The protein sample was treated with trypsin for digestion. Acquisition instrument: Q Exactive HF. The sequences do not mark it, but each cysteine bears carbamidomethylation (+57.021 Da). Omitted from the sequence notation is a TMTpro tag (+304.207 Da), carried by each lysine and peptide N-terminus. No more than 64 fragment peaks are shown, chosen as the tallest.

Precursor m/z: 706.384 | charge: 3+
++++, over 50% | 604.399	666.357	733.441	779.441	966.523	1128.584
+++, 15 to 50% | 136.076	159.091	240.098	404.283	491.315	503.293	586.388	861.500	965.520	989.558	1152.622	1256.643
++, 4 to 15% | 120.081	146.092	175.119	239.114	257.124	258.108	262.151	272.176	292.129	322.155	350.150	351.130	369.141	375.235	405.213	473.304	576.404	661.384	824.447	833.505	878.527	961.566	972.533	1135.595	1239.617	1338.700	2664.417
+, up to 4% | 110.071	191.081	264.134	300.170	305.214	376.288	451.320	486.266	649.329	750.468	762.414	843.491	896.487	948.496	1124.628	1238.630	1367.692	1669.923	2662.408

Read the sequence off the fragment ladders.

Charge 3+ and m/z 706.384 put the neutral mass of the precursor at 2116.130 Da.

y fragments, read from the C-terminus, starting with one water and one proton (19.018):
y1 175.119: +156.101 = R
y2 262.151: +87.032 = S
y3 375.235: +113.084 = L/I
y4 503.293: +128.058 = Q
y5 666.357: +163.064 = Y
y6 779.441: +113.084 = L/I
y7 965.520: +186.079 = W
y8 1128.584: +163.064 = Y
y9 1256.643: +128.059 = Q
From the last y ion to the intact peptide (MH+): 860.49 = an unassigned stretch

Here is the b series, read from the N-terminus and starting from a proton (1.007):
b1 404.283: +403.276 = V with the terminal +304.21
b2 491.315: +87.032 = S
b3 604.399: +113.084 = L/I
b4 733.441: +129.042 = E
b5 861.500: +128.059 = Q
b6 989.558: +128.058 = Q
b7 1152.622: +163.064 = Y
b8 1338.700: +186.078 = W

The matched peptide reads VSLEQQYWLYQLSR and has a calculated mass of 2116.128 Da. Telling L from I takes more than these masses.

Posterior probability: 99%
Ion assignments:
m/z 136.076: imm. Y
m/z 159.091: imm. W
m/z 175.119: y1
m/z 240.098: EQ-H2O internal
m/z 257.124: QQ internal
m/z 258.108: EQ internal
m/z 262.151: y2
m/z 264.134: QY-CO internal
m/z 272.176: WL-CO internal
m/z 292.129: QY internal
m/z 300.170: WL internal
m/z 305.214: cleaved tag
m/z 322.155: YW-CO internal
m/z 350.150: YW internal
m/z 375.235: y3
m/z 376.288: a1
m/z 404.283: b1
m/z 405.213: LYQ internal
m/z 473.304: b2-H2O
m/z 486.266: y4-NH3
m/z 491.315: b2
m/z 503.293: y4
m/z 576.404: a3
m/z 586.388: b3-H2O
m/z 604.399: b3
m/z 649.329: y5-NH3
m/z 666.357: y5
m/z 733.441: b4
m/z 762.414: y6-NH3
m/z 779.441: y6
m/z 833.505: a5
m/z 843.491: b5-H2O
m/z 861.500: b5
m/z 948.496: y7-NH3
m/z 961.566: a6
m/z 965.520: y7
m/z 972.533: b6-NH3
m/z 989.558: b6
m/z 1124.628: a7
m/z 1128.584: y8
m/z 1135.595: b7-NH3
m/z 1152.622: b7
m/z 1238.630: y9-H2O
m/z 1239.617: y9-NH3
m/z 1256.643: y9
m/z 1338.700: b8